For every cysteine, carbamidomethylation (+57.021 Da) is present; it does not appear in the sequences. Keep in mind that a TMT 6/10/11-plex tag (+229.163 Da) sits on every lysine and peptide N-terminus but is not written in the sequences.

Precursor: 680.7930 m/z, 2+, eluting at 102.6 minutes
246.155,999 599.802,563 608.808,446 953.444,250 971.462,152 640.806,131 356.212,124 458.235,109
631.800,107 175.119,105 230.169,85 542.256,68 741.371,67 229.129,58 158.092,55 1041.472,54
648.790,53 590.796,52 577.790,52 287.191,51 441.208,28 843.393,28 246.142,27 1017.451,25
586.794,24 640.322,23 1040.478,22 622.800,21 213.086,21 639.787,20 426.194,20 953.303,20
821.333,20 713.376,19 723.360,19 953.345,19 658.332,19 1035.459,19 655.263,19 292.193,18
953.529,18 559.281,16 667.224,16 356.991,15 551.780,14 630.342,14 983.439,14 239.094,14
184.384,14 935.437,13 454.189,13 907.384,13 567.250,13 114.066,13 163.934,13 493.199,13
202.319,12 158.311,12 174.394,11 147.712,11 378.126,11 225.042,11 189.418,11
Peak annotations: 175.119 -> y1 +R, 246.155 -> y2 +A, 458.235 -> y4 +PD, 559.281 -> y5 +T, 907.384 -> y9, 287.191 -> b1 +G, 454.189 -> b2 +S(ph), 655.263 -> b5 +GSG, 158.092 -> y1-NH3, 229.129 -> y2-NH3, 441.208 -> y4-NH3, 542.256 -> y5-NH3, 843.393 -> y9-CH4SO, 356.212 -> b2-H3PO4, 493.199 -> b3-H2O, 1017.451 -> b9-H3PO4, 426.194 -> a2, 631.800 -> p-H3PO4(2+), 648.790 -> p-CH4SO(2+), 213.086 -> int. PD, 230.169 -> intact tag
Putative IDs:
1. GS(ph)GSGM(ox)TPDAR	99%
Modified residues: phosphorylation on S2 and oxidation on M6
Formula: C47[13C]4H87N15[15N]O23PS
Theoretical neutral mass: 1359.5693 Da
Intensity explained: 47%
Bond coverage: 7 of 10

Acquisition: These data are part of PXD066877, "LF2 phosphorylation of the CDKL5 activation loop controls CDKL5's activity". Sampled organism(s): Chlamydomonas reinhardtii. Sample details: method: TMT 6-plex, Q Exactive Plus. Enzyme used for proteolysis: trypsin. Fragment ions were generated by HCD.